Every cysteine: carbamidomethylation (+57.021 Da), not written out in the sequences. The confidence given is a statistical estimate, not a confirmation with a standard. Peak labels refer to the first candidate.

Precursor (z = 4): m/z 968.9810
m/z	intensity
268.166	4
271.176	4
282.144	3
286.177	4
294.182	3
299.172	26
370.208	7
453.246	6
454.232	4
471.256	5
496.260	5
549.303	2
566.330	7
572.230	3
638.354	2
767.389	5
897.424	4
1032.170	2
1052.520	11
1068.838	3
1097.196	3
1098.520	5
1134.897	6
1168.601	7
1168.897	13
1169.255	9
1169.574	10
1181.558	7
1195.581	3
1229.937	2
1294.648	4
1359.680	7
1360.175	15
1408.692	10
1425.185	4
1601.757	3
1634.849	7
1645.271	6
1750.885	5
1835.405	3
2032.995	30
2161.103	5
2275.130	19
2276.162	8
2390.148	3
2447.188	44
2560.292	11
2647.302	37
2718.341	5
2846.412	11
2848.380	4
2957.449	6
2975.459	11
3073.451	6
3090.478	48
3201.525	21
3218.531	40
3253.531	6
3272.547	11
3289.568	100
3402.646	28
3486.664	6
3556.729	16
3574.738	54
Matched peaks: 294.182 y(2); 496.260 y(4); 767.389 y(6); 1052.520 y(9); 1181.558 y(10); 1294.648 y(11); 1408.692 y(12); 1634.849 y(14); 2032.995 y(18); 2161.103 y(19); 2275.130 y(20); 2390.148 y(21); 1195.581 y(21)^2; 2447.188 y(22); 2560.292 y(23); 2647.302 y(24); 2718.341 y(25); 1359.680 y(25)^2; 2975.459 y(27); 3090.478 y(28); 3218.531 y(29); 3289.568 y(30); 1645.271 y(30)^2; 1097.196 y(30)^3; 3402.646 y(31); 1134.897 y(31)^3; 3574.738 y(33); 1229.937 y(34)^3; 299.172 b(3); 370.208 b(4); 471.256 b(5); 2957.449 y(27)-H2O; 3073.451 y(28)-NH3; 3201.525 y(29)-NH3; 3272.547 y(30)-NH3; 3486.664 y(32)-NH3; 3556.729 y(33)-H2O; 1835.405 y(34)-H2O^2; 282.144 b(3)-NH3; 453.246 b(5)-H2O; 454.232 b(5)-NH3; 566.330 b(6)-H2O; 638.354 b(7)-NH3; 271.176 a(3); 268.166 internal LAT-H2O; 286.177 internal LAT; 1360.175 y(25)^2 13C
Putative IDs:
1) NALATLAQDQEASLGDNKPADDLLNLEGLDRDMAFK | 99%
Mods: none; Formula: C164H266N46O60S; Monoisotopic mass: 3871.8898 Da; Precursor mass error: +1.3 ppm; Intensity explained: 87%; Stretches of unproven order: N1-A2, Q10-E11, P19-D22, G28-D30, R31-D32, M33-A34, F35-K36

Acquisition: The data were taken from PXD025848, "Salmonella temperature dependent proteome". Sampled organism(s): Salmonella enterica subsp. enterica serovar Typhimurium str. 14028S. Conditions of this sample: strain: 14028s (NCTC 12023); genotype: wild type; material: whole cell lysate; treatment: growth temperature 20 °C; medium: LB medium. Proteins were subjected to digestion with trypsin. Instrument used: Q Exactive.